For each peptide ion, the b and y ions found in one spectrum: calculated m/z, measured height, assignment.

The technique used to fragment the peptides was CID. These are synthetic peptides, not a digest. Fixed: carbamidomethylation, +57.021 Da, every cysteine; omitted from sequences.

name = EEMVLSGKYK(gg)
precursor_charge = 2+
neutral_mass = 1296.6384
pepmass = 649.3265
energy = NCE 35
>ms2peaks
259.0925 = 7 "b2"
261.1557 = 10 "y1"
390.1329 = 18 "b3"
424.2191 = 15 "y2"
454.7636 = 4 "y7++"
489.2014 = 19 "b4"
520.2839 = 9 "y8++"
552.3140 = 7 "y3"
584.8052 = 4 "y9++"
602.2854 = 22 "b5"
609.3355 = 68 "y4"
689.3174 = 14 "b6"
696.3675 = 100 "y5"
746.3389 = 2 "b7"
809.4516 = 92 "y6"
874.4339 = 6 "b8"
908.5200 = 17 "y7"
1037.4972 = 12 "b9"
1039.5604 = 8 "y8"
//

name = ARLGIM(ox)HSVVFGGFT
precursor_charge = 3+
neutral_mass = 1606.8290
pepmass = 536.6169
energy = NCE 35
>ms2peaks
398.2510 = 6 "b4"
441.7343 = 9 "b8++"
491.2686 = 9 "b9++"
511.3351 = 4 "b5"
528.2453 = 8 "y5"
540.8028 = 2 "b10++"
605.7999 = 8 "y11++"
614.3370 = 6 "b11++"
642.8477 = 2 "b12++"
658.3705 = 2 "b6"
671.3585 = 23 "b13++"
690.8527 = 1 "y13++"
726.3821 = 7 "y7"
744.8926 = 100 "b14++"
795.4294 = 2 "b7"
//

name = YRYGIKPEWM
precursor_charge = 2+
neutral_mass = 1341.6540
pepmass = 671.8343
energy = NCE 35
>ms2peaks
320.1717 = 15 "b2"
336.1376 = 21 "y2"
430.7204 = 2 "y7++"
439.7478 = 3 "b7++"
483.2350 = 3 "b3"
504.2691 = 9 "b8++"
540.2565 = 5 "b4"
562.2330 = 43 "y4"
590.3026 = 3 "y9++"
597.3087 = 32 "b9++"
653.3406 = 46 "b5"
690.3279 = 10 "y5"
781.4355 = 100 "b6"
860.4335 = 3 "y7"
878.4883 = 1 "b7"
1007.5309 = 26 "b8"
1023.4968 = 6 "y8"
//